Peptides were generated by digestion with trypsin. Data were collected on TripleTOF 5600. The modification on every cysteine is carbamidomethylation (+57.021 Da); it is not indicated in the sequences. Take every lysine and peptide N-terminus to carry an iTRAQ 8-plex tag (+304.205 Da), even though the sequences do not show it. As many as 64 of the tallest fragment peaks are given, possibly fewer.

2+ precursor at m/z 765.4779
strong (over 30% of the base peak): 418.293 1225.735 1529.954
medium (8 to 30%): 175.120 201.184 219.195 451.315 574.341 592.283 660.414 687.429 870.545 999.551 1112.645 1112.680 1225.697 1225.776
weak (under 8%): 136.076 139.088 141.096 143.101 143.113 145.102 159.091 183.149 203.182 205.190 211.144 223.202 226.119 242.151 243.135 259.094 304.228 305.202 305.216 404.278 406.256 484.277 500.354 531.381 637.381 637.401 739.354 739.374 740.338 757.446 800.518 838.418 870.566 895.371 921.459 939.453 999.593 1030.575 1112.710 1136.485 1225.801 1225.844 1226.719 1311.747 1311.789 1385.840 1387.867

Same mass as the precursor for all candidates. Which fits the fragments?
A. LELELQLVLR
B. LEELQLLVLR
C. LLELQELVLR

The answer is C.

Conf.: 0.99
Annotation:
175.120  y1
418.293  b1
484.277  int. LELQ
500.354  y4
531.381  b2
660.414  b3
757.446  y6
870.545  y7
999.593  y8
1112.680  y9
1225.735  b8-NH3
1529.954  prec